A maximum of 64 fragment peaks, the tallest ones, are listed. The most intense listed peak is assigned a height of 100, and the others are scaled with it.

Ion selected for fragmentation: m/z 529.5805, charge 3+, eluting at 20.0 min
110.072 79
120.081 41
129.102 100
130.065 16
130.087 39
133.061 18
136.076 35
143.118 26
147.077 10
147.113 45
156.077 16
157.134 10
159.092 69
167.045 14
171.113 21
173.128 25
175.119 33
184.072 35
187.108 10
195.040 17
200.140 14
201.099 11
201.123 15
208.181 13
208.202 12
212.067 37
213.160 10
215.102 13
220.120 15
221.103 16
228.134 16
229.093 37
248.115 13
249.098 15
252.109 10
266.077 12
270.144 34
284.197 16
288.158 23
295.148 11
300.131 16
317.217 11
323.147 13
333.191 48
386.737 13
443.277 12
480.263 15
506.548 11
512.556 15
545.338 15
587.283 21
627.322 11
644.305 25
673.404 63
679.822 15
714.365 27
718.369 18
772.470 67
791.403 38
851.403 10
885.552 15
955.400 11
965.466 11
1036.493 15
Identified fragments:
mz,ion
110.07,immonium H
120.08,immonium F
129.10,y(1)-H2O
130.09,y(1)-NH3
147.11,y(1)
159.09,immonium W
201.10,a(2)
212.07,b(2)-NH3
229.09,b(2)
252.11,GGH internal
300.13,b(3)
323.15,HAN internal
333.19,y(2)
480.26,y(3)
587.28,y(9) 2+
627.32,y(4)
644.31,y(11) 2+
679.82,y(12) 2+
714.37,y(5)
965.47,y(7)
1036.49,y(8)
Assignment: NNAGGHANHSFFWK (firm)
Modified residues: none
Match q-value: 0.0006
Order taken from the database: N8-H9

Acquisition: Proteolytic enzyme: trypsin. The instrument was Q Exactive, and the fragmentation method was HCD.